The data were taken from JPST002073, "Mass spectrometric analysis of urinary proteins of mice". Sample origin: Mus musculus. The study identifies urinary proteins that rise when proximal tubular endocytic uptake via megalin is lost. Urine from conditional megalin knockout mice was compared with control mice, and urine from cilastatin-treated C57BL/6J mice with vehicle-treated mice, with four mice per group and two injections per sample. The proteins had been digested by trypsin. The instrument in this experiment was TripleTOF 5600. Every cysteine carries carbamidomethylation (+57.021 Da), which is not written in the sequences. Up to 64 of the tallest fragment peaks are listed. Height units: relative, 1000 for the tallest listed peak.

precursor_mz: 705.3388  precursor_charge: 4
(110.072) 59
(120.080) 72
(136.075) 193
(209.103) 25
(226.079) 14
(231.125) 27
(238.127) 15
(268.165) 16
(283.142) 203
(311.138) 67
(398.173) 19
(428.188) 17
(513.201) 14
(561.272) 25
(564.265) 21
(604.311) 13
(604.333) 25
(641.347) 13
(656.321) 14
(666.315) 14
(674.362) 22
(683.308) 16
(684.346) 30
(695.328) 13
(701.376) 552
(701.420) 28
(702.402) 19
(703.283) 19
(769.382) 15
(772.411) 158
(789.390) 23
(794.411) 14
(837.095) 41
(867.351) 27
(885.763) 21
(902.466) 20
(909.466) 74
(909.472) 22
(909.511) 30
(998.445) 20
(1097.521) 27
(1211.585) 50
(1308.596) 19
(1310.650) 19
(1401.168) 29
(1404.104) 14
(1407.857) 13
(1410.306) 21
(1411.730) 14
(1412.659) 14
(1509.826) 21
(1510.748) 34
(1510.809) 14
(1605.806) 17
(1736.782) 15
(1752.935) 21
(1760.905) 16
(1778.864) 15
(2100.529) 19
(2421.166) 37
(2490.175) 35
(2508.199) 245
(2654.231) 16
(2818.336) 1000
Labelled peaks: y5 (604.333), y6 (701.376), y7 (772.411), y8 (909.472), y10 (1097.521), y11 (1211.585), y12 (1310.650), y14 (1510.748), y16 (1760.905), y22^3 (769.382), y23 (2421.166), y24 (2508.199), y25^3 (885.763), b2 (311.138), b3 (398.173), b4 (513.201), b12 (1308.596), b17 (1778.864), y3-NH3^2 (209.103), y6-NH3 (684.346), y15-H2O (1605.806), y24-H2O (2490.175), b13-H2O^2 (695.328), a2 (283.142), parent (2818.336), PGL internal (268.165), imm. H (110.072), imm. F (120.080), imm. Y (136.075)
Match: YFSDTGGSDKHLVTVNGMHAPGLCVR [0.99]
Mods: only the fixed ones; Calculated mass: 2817.3327 Da; Precursor mass error: -2.3 ppm; Matched intensity: 80%; Backbone bonds with an ion: 14 of 25; Protein: Prostatic spermine-binding protein (Sbp, P15501); Species: Mus musculus; Stretches of unproven order: T5-K10, H11-L12, V13-T14, G22-R26